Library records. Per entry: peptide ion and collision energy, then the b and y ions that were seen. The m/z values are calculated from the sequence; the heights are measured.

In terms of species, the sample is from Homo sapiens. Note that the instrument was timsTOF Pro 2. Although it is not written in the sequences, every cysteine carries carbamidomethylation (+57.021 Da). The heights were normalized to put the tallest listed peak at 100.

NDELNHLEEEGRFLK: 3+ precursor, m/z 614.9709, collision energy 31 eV
230.077  46 [b2]
310.698  52 [y5(2+)]
359.120  38 [b3]
560.803  87 [y9(2+)]
586.247  41 [b5]
620.388  39 [y5]
629.333  48 [y10(2+)]
686.354  100 [y11(2+)]
718.824  65 [b12(2+)]
723.306  37 [b6]
742.896  55 [y12(2+)]
749.430  35 [y6]
792.358  67 [b13(2+)]
807.418  58 [y13(2+)]
864.931  57 [y14(2+)]
878.473  54 [y7]
965.432  43 [b8]
1007.516  17 [y8]
1120.600  65 [y9]

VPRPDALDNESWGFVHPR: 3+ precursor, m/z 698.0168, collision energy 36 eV
272.172  38 [y2]
328.187  21 [y5(2+)]
409.231  40 [y3]
432.732  53 [b8(2+)]
449.738  61 [y7(2+)]
489.754  43 [b9(2+)]
493.254  50 [y8(2+)]
508.299  74 [y4]
554.275  37 [b10(2+)]
557.775  67 [y9(2+)]
565.309  52 [b5]
597.791  52 [b11(2+)]
614.797  5 [y10(2+)]
636.346  95 [b6]
655.367  100 [y5]
672.310  42 [y11(2+)]
712.389  69 [y6]
749.430  39 [b7]
792.876  61 [b14(2+)]
864.457  42 [b8]
898.468  77 [y7]
910.939  57 [b16(2+)]
959.466  36 [b17(2+)]
978.500  23 [b9]
985.500  25 [y8]
1107.543  35 [b10]
1114.543  5 [y9]
1194.575  19 [b11]
1343.613  18 [y11]
1380.654  16 [b12]
1437.676  21 [b13]
1584.744  22 [b14]
1683.812  37 [b15]

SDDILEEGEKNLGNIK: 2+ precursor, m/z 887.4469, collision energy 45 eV
260.197  64 [y2]
318.093  100 [b3]
431.177  67 [b4]
431.261  42 [y4]
658.388  93 [y6]
673.304  67 [b6]
786.483  39 [y7]
802.346  82 [b7]
972.547  64 [y9]
1101.590  28 [y10]
1116.505  47 [b10]
1230.548  67 [b11]
1230.632  12 [y11]
1343.717  32 [y12]
1400.654  53 [b13]
1514.697  49 [b14]

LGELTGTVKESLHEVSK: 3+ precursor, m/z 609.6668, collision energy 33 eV
300.155  78 [b3]
300.161  33 [y5(2+)]
462.256  36 [y4]
528.788  24 [y9(2+)]
558.301  28 [b11(2+)]
599.315  26 [y5]
628.846  37 [y11(2+)]
657.357  32 [y12(2+)]
707.880  57 [y13(2+)]
712.399  15 [y6]
747.894  36 [b14(2+)]
764.422  63 [y14(2+)]
797.428  25 [b15(2+)]
799.431  23 [y7]
828.944  33 [y15(2+)]
840.944  33 [b16(2+)]
857.455  100 [y16(2+)]
899.520  15 [b9]
928.473  32 [y8]
1056.568  19 [y9]
1155.637  19 [y10]
1313.706  15 [y12]
1414.754  26 [y13]

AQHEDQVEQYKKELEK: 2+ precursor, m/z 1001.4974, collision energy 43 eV
276.155  94 [y2]
518.282  44 [y4]
581.231  70 [b5]
646.377  99 [y5]
808.358  97 [b7]
937.535  75 [y7]
1421.763  100 [y11]

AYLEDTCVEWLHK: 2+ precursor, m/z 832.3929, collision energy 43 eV
235.108  100 [b2]
284.172  41 [y2]
348.192  22 [b3]
477.234  35 [b4]
583.335  43 [y4]
592.261  33 [b5]
693.309  30 [b6]
712.378  34 [y5]
811.446  22 [y6]
971.477  21 [y7]
1072.524  42 [y8]
1081.451  14 [b9]
1187.551  35 [y9]
1316.594  18 [y10]
1429.678  28 [y11]
1592.741  19 [y12]

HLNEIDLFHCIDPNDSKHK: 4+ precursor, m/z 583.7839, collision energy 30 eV
284.172  81 [y2]
365.193  40 [b3]
413.214  50 [y7(2+)]
494.236  44 [b4]
499.299  39 [y4]
560.283  67 [b9(2+)]
607.285  40 [y10(2+)]
607.320  100 [b5]
614.326  40 [y5]
640.298  50 [b10(2+)]
675.815  61 [y11(2+)]
696.840  58 [b11(2+)]
722.347  28 [b6]
728.369  35 [y6]
749.349  27 [y12(2+)]
754.354  90 [b12(2+)]
802.880  45 [b13(2+)]
805.891  61 [y13(2+)]
825.421  67 [y7]
835.431  41 [b7]
859.901  40 [b14(2+)]
863.404  14 [y14(2+)]
917.415  37 [b15(2+)]
940.448  31 [y8]
982.499  47 [b8]
984.468  16 [y16(2+)]
1041.489  28 [y17(2+)]
1053.532  40 [y9]
1119.558  29 [b9]